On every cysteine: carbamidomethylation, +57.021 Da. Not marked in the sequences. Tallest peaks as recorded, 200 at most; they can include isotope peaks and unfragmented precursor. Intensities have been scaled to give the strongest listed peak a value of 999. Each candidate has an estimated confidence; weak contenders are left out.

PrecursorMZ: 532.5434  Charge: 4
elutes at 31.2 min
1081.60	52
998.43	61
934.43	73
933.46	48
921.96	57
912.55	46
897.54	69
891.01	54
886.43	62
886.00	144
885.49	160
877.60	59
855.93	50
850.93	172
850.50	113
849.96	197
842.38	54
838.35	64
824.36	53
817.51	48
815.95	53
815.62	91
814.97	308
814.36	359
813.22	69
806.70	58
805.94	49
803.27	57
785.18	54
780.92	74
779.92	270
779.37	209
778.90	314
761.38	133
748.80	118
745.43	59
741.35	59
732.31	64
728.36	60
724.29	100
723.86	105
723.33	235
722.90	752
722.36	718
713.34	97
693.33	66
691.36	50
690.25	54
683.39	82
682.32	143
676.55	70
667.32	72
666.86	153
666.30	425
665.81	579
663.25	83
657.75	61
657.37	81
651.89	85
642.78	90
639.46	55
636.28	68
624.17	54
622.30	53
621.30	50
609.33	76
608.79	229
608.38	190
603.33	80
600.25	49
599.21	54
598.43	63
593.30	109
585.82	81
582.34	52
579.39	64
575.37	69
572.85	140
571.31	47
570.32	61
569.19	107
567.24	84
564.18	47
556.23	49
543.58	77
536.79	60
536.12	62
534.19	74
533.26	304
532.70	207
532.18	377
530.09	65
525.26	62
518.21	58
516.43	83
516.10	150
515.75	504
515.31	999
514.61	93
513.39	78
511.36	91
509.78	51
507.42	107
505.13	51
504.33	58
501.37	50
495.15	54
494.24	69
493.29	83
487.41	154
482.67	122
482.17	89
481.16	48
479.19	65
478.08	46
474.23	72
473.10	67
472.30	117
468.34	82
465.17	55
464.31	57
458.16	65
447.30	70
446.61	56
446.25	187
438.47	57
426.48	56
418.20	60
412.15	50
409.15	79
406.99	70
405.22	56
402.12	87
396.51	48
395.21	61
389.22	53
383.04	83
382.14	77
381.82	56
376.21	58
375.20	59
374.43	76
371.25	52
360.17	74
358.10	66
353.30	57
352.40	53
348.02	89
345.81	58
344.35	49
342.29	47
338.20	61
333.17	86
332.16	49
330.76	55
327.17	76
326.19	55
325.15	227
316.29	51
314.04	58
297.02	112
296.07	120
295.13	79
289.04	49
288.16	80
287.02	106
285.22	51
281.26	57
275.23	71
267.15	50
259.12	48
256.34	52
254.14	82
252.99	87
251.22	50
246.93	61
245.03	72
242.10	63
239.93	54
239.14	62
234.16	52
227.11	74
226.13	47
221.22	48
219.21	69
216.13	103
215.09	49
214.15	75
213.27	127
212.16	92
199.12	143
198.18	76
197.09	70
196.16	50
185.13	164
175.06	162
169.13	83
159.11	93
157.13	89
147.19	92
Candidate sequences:
1. ASQAAAALLDADKRVAELSAR: 99%
PTMs: none
Mass error: +0.1 ppm
Matched intensity: 22%
Bond coverage: 16 of 20
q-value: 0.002
Measured neutral mass: 2126.144 Da
Order not shown by the fragments: A1-S2, K13-R14, V15-A16, S19-A20
Matched peaks:
* 175.06 = y_1+
* 333.17 = y_3+
* 446.25 = y_4+
* 575.37 = y_5+
* 745.43 = y_7+
* 515.31 = y_9++
* 572.85 = y_10++
* 608.38 = y_11++
* 665.81 = y_12++
* 722.36 = y_13++
* 778.90 = y_14++
* 814.36 = y_15++
* 849.96 = y_16++
* 885.49 = y_17++
* 159.11 = b_2+
* 287.02 = b_3+
* 358.10 = b_4+
* 157.13 = y_1-H2O+
* 482.17 = b_6-H2O+ or y_13+++

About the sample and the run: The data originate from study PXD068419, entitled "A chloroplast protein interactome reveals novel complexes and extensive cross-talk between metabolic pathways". Species of origin: Chlamydomonas reinhardtii. Digest: trypsin. MS instrument: Orbitrap Fusion Lumos. Fragments were measured at unit resolution, so match them within 0.5 m/z.